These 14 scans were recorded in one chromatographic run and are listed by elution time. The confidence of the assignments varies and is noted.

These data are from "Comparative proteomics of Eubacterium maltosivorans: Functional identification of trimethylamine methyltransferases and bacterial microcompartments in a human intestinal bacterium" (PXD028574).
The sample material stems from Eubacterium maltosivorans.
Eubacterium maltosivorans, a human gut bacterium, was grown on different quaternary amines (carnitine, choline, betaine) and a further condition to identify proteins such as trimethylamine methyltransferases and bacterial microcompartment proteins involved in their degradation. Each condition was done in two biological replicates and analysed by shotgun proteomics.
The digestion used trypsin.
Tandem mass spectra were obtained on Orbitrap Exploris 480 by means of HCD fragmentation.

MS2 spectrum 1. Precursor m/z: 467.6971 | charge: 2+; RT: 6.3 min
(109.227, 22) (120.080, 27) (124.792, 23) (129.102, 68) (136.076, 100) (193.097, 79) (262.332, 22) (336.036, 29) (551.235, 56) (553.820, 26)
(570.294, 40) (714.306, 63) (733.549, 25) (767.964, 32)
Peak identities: 136.08 [immonium Y]; 193.10 [a2]; 551.24 [y5]; 714.31 [y6]
Plausible peptides:
#1 GYYSDSSR, 0.70
Precursor neutral mass: 933.380 Da

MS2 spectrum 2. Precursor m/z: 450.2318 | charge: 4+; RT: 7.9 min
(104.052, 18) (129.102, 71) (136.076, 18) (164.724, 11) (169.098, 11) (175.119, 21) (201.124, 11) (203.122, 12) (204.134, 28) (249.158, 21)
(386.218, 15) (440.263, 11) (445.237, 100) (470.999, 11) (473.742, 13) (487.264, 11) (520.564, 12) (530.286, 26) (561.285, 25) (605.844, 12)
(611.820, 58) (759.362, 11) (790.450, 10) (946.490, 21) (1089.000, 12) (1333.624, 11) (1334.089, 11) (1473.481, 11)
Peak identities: no assignments
Plausible peptides: no peptide assigned
Precursor neutral mass: 1796.898 Da

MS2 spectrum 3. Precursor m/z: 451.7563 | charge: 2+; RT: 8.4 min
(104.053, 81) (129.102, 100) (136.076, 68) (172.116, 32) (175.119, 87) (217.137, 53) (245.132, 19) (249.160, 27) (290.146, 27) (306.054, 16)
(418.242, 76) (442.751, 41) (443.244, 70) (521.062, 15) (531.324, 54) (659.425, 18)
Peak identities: 175.12 [y1]; 290.15 [y2]; 418.24 [y3]; 442.75 [parent-H2O++]; 443.24 [parent-NH3++]; 659.43 [y5]
Plausible peptides:
#1 ENLKKDR, 0.75
Precursor neutral mass: 901.498 Da

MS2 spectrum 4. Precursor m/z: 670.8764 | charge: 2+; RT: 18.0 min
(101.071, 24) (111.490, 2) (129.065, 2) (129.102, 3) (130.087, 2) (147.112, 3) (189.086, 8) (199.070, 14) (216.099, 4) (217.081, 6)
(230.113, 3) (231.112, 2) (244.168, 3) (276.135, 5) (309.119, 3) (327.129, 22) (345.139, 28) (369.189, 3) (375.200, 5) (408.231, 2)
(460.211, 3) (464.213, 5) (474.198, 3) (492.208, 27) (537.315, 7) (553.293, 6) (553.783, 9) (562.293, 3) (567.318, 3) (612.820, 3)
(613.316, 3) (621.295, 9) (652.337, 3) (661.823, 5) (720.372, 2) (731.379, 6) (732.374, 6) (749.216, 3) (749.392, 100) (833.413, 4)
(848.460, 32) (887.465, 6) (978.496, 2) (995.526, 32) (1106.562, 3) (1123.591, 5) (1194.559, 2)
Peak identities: 101.07 [a1]; 129.10 [y1-H2O]; 130.09 [y1-NH3]; 147.11 [y1]; 276.14 [b2]; 464.21 [a4]; 474.20 [b4-H2O]; 492.21 [b4]
Plausible peptides:
#1 QFTDLTLVYLK, 0.45
Precursor neutral mass: 1339.738 Da
Likely co-fragmented peptide: DTQFVPDRFSK, charge 2, m/z 670.34; its peaks: 217.08 [b2]; 345.14 [b3]; 537.32 [y4]; 652.34 [y5]; 749.39 [y6]; 848.46 [y7]; 995.53 [y8]; 1123.59 [y9]

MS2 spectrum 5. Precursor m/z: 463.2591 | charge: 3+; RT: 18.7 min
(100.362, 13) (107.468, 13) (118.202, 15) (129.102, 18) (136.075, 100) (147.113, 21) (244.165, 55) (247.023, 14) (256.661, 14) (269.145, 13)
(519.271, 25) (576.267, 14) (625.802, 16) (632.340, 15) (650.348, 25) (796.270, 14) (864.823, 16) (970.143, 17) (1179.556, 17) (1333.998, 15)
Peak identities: no assignments
Plausible peptides: not identified
Precursor neutral mass: 1386.755 Da

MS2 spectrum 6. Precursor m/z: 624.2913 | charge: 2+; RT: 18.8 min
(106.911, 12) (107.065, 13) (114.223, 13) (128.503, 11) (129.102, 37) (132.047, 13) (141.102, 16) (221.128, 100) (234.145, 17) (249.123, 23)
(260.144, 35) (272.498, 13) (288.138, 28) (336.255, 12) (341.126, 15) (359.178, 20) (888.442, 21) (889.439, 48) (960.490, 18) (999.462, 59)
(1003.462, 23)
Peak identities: 129.10 [y1-H2O]; 221.13 [a2]; 234.15 [y2]; 249.12 [b2]; 999.46 [y9]
Plausible peptides:
#1 TFDDAYTSISK, 0.60
Precursor neutral mass: 1246.568 Da

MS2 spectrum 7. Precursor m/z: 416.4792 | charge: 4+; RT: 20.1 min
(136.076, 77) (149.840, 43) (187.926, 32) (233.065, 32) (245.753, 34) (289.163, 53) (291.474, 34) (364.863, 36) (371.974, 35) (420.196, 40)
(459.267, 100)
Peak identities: 136.08 [immonium Y]; 289.16 [y2]; 459.27 [y4]
Plausible peptides:
#1 TAIYHKIDVYGINR, 0.60
Precursor neutral mass: 1661.888 Da

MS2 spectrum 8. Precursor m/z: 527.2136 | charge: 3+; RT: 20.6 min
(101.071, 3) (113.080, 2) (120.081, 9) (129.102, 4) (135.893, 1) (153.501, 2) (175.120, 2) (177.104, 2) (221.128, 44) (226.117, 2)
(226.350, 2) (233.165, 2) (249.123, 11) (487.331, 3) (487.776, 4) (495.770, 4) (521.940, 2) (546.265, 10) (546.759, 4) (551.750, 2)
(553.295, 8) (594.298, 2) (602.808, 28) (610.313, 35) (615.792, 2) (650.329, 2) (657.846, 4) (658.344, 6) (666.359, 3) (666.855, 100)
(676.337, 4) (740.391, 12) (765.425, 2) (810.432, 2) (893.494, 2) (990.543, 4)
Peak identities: no assignments
Plausible peptides: unassigned
Precursor neutral mass: 1578.619 Da

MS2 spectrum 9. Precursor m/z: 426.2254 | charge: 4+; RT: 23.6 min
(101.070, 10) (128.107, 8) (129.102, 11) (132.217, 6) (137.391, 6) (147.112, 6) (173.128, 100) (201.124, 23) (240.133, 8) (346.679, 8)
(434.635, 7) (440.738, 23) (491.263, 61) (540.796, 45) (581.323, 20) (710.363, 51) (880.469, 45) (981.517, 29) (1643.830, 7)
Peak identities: no assignments
Plausible peptides: no peptide assigned
Precursor neutral mass: 1700.872 Da

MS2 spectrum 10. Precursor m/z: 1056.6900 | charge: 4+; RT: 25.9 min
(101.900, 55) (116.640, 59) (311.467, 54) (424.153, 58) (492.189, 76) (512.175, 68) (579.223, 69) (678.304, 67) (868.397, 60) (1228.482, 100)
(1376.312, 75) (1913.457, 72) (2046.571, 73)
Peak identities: 424.15 [b3]; 492.19 [y4]; 579.22 [y5]; 1228.48 [y10]
Plausible peptides:
#1 MYEQTAQEQTAEQQSADQKGDDDVVEAEYEEVSDDDK, 0.60
Precursor neutral mass: 4222.731 Da

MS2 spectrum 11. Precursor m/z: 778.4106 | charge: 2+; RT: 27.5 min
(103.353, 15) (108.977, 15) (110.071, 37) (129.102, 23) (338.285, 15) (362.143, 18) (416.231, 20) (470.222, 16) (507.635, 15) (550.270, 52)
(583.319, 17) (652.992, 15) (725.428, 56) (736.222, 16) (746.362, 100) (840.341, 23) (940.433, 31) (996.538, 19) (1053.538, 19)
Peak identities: 362.14 [b3]; 416.23 [y4]; 725.43 [y7]
Plausible peptides:
#1 ETMIEAGVPVIPGSR, 0.45
Precursor neutral mass: 1554.807 Da

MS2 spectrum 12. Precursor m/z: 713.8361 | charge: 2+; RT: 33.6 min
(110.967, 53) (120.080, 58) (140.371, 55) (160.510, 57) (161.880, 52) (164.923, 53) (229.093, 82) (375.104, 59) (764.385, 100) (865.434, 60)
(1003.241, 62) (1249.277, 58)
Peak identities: 120.08 [immonium F]; 229.09 [b2]; 764.39 [y6]; 865.43 [y7]
Plausible peptides:
#1 NNFWTPEDYLK, 0.85
Share of listed intensity explained: 40%
Backbone bonds with an ion: 3 of 10
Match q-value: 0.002
Taxon: Eubacterium maltosivorans
Precursor neutral mass: 1425.658 Da
Stretches of unproven order: F3-W4, P6-K11

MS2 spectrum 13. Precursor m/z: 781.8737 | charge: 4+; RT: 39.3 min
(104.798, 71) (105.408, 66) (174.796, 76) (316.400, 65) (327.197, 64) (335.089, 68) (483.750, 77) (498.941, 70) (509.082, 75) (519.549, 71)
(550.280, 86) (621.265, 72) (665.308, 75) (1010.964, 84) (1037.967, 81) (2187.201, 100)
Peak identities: 550.28 [y5]; 665.31 [y6]; 1010.96 [b19++]
Plausible peptides:
#1 GMMAHTFLMSANAISRDGELVNIDGFGNR, 0.60
Precursor neutral mass: 3123.466 Da

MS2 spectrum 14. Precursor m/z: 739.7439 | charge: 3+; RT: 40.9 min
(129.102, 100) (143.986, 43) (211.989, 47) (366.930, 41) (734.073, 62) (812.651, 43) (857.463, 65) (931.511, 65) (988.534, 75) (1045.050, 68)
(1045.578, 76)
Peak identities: 129.10 [y1-H2O]; 734.07 [parent-NH3+++]; 857.46 [y15++]; 988.53 [y17++]; 1045.05 [y18++]
Plausible peptides:
#1 KLDFLVQELNREINTIGSK, 0.60
Precursor neutral mass: 2216.210 Da